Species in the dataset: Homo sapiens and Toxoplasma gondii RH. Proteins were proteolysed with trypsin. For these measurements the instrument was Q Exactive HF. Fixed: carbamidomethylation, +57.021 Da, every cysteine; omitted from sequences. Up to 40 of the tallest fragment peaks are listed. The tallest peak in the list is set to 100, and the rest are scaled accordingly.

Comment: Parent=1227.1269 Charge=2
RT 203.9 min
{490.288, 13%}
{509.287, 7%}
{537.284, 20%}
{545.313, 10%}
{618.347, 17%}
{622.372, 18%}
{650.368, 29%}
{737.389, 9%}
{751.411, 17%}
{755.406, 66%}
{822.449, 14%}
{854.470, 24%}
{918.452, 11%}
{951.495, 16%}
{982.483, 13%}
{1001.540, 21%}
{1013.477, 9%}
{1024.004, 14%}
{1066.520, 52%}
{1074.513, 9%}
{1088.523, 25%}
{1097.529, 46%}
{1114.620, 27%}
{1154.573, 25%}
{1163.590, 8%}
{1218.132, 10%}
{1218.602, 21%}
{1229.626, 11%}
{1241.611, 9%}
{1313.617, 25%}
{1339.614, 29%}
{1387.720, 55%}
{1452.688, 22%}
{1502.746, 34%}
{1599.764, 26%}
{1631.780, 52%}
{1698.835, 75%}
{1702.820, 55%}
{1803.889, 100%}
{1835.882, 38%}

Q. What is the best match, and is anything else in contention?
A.
1) KGFGFITAEDGTDLFVHQTEIK 99%

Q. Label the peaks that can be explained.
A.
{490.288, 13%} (y4)
{509.287, 7%} (a5)
{537.284, 20%} (b5)
{545.313, 10%} (?)
{618.347, 17%} (y5)
{622.372, 18%} (a6)
{650.368, 29%} (b6)
{737.389, 9%} (y6-H2O)
{751.411, 17%} (b7)
{755.406, 66%} (y6)
{822.449, 14%} (b8)
{854.470, 24%} (y7)
{918.452, 11%} (b17++)
{951.495, 16%} (b9)
{982.483, 13%} (b18++)
{1001.540, 21%} (y8)
{1013.477, 9%} (?)
{1024.004, 14%} (b19-H2O++)
{1066.520, 52%} (b10)
{1074.513, 9%} (?)
{1088.523, 25%} (b20-H2O++)
{1097.529, 46%} (b20++)
{1114.620, 27%} (y9)
{1154.573, 25%} (y21-NH3++)
{1163.590, 8%} (?)
{1218.132, 10%} (precursor-H2O++)
{1218.602, 21%} (precursor-NH3++)
{1229.626, 11%} (?)
{1241.611, 9%} (?)
{1313.617, 25%} (?)
{1339.614, 29%} (b13)
{1387.720, 55%} (y12)
{1452.688, 22%} (b14)
{1502.746, 34%} (y13)
{1599.764, 26%} (b15)
{1631.780, 52%} (y14)
{1698.835, 75%} (b16)
{1702.820, 55%} (y15)
{1803.889, 100%} (y16)
{1835.882, 38%} (b17)

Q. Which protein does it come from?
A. Cold-shock DNA-binding domain-containing protein (TGVEG_320600, B9QIG3, Toxoplasma gondii), residues 99 to 120 (other genes whose proteins hold it: 1).

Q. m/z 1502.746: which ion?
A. At m/z 1502.746 the ion is y13, which denotes the last 13 residues (DGTDLFVHQTEIK), charge 1+.

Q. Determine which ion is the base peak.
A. m/z 1803.889, ion y16, the last 16 residues (TAEDGTDLFVHQTEIK), charge 1+.